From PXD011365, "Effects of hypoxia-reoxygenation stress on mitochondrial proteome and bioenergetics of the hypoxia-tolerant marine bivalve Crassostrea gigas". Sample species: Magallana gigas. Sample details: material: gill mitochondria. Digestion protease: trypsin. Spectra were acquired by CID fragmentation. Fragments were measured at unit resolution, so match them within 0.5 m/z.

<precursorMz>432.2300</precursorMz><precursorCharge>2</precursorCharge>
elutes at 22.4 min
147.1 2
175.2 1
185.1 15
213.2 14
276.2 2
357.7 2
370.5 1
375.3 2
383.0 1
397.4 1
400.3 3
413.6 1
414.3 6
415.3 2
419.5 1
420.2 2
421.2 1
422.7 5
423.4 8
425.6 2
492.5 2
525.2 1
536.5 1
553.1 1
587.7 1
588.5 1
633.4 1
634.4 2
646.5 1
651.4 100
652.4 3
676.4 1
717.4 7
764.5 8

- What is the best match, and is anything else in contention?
  VIDM[+15.9949]LEK (prob. 98%)

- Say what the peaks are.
  185.1  a(2)
213.2  b(2)
423.4  prec-H2O 2+
634.4  y(5)-NH3
651.4  y(5)
652.4  y(5) iso1
717.4  b(6)
764.5  y(6)

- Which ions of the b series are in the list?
  b2 and b6.

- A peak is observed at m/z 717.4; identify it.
  You are looking at b(6) at m/z 717.4, which corresponds to the first 6 residues (VIDMLE), charge 1+.